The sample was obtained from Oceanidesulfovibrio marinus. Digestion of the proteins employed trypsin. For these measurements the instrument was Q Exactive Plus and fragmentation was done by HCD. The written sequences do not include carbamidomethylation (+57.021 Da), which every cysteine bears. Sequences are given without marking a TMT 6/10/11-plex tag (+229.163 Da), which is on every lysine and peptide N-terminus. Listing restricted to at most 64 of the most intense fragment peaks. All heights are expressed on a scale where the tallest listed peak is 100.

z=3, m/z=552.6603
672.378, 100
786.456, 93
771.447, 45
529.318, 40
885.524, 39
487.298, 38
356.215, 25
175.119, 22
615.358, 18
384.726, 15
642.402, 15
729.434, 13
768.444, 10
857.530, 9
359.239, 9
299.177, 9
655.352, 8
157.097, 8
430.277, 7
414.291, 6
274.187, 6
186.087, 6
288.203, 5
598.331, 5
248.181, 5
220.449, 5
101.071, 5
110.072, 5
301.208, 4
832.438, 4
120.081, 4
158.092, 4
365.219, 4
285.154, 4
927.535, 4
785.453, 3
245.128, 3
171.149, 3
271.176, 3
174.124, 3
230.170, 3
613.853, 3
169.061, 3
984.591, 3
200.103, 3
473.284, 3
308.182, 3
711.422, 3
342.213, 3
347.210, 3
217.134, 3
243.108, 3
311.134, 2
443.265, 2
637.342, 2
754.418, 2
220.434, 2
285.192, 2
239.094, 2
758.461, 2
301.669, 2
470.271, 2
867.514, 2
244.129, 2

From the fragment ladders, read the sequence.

The precursor sits at m/z 552.6603 with charge 3+, so the neutral mass is 1654.959 Da.

y ions, from the C-terminus, starting at water plus a proton (19.018):
y1 175.119: +156.101 = R
y2 288.203: +113.084 = L/I
y3 359.239: +71.036 = A
y4 430.277: +71.038 = A
y5 487.298: +57.021 = G
y6 615.358: +128.060 = Q
y7 672.378: +57.020 = G
y8 771.447: +99.069 = V
y? 927.535: +156.088 = a gap that could be R, or G + V
The gap from the last y ion to the whole peptide (MH+) is 728.43, which corresponds to a stretch of undetermined residues

The b-ion series, read from the N-terminus, with a start of 1.007 (one proton):
b1 301.208: +300.201 = A with the terminal +229.16
b2 414.291: +113.083 = L/I
b3 529.318: +115.027 = D
b4 642.402: +113.084 = L/I
b5 729.434: +87.032 = S
b6 786.456: +57.022 = G
b7 885.524: +99.068 = V
b8 984.591: +99.067 = V

Calculated mass 1654.957 Da; matched peptide ALDLSGVVGQGAAIR. The masses do not tell L from I, so that choice is not read from the ladders.

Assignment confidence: 99%
Peak annotations: Q immonium at 101.071; int. GV at 157.097; y1-NH3 at 158.092; y1 at 175.119; int. GQ at 186.087; int. GAA at 200.103; tag ion at 230.170; int. GQG at 243.108; int. SGV at 244.129; y2-NH3 at 271.176; int. VGQ at 285.154; y2 at 288.203; b1 at 301.208; y6(2+) at 308.182; y3-NH3 at 342.213; y3 at 359.239; b2 at 414.291; y4 at 430.277; y5-NH3 at 470.271; y5 at 487.298; b3 at 529.318; y6-NH3 at 598.331; y6 at 615.358; b4 at 642.402; y7-NH3 at 655.352; y7 at 672.378; b5-H2O at 711.422; b5 at 729.434; y8-NH3 at 754.418; a6 at 758.461; b6-H2O at 768.444; y8 at 771.447; b6 at 786.456; a7 at 857.530; b7-H2O at 867.514; b7 at 885.524; y10 at 927.535; b8 at 984.591